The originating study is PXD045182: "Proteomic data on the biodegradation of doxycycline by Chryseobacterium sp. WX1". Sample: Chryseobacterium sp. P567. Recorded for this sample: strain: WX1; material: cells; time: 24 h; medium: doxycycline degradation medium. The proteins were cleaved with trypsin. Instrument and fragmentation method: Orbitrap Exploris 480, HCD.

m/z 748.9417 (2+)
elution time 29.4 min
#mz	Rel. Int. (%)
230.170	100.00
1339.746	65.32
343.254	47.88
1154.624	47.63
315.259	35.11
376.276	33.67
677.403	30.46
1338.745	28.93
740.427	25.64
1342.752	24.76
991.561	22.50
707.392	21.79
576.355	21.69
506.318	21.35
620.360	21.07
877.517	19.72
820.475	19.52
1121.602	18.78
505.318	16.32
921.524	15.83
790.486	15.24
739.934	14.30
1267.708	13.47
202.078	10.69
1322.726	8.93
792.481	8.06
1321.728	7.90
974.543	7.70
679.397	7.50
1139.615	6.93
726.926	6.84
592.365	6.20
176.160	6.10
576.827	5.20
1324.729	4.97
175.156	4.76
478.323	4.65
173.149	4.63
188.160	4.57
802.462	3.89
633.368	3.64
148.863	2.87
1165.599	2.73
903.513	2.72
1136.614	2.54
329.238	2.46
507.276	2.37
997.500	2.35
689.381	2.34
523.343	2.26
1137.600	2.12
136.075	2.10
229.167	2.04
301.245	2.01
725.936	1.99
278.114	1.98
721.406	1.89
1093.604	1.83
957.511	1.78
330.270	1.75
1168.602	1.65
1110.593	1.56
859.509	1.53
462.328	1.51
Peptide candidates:
1) [TMT6plex]-IYNSLTAEK[TMT6plex]	tentative
2) [TMT6plex]-LYNSLTAEK[TMT6plex]	tentative
The I/L forms fit the peaks equally well.
Peak identities, assuming the first: y1 376.276, y2 505.318, y3 576.355, y4 677.403, y5 790.486, y6 877.517, y7 991.561, y8 1154.624, b1 343.254, b2 506.318, b3 620.360, b4 707.392, b5 820.475, b6 921.524, b8 1121.602, y6-H2O 859.509, y8-H2O 1136.614, y8-NH3 1137.600, b4-H2O 689.381, b5-H2O 802.462, b6-H2O 903.513, b7-H2O 974.543, a1 315.259, a2 478.323, a3 592.365, a4 679.397, a5 792.481, a8 1093.604, precursor-H2O++ 739.934, precursor-NH3++ 740.427, int YN 278.114, imm(Y) 136.075, cleaved tag 230.170